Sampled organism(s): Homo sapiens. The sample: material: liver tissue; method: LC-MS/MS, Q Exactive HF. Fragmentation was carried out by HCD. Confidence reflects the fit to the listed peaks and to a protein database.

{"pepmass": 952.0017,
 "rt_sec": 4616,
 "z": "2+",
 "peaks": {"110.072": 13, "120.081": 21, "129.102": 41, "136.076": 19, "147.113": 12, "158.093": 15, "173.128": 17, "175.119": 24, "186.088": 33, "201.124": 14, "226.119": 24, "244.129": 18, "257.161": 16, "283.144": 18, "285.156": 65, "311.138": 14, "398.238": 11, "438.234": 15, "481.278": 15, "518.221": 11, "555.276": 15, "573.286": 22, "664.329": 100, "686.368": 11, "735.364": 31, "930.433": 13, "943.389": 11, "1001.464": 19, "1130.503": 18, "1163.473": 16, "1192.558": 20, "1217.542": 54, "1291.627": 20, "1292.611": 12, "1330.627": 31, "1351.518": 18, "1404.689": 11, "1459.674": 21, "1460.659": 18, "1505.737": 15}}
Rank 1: NAVLTLVDDNLAPEYQK, probability 0.90
Modifications: none | Intensity explained: 50% | Stretches of unproven order: N1-A2, D8-L11, P13-E14, Y15-Q16
Peak assignments:
129.10 y1-H2O
136.08 imm Y
147.11 y1
158.09 a2
186.09 b2
257.16 a3
285.16 b3
398.24 b4
438.23 y3
481.28 b5-H2O
518.22 internal-PEYQ
664.33 y5
735.36 y6
1192.56 y10
1291.63 y11
1404.69 y12
1505.74 y13
Probably mixed in: SLDKEISEAFTSTGFDR/2 at m/z 951.96, with y1 175.12, b2 201.12, b5 573.29, b6 686.37, y8 930.43, y9 1001.46, y10 1130.50, y11 1217.54, y12 1330.63, y13 1459.67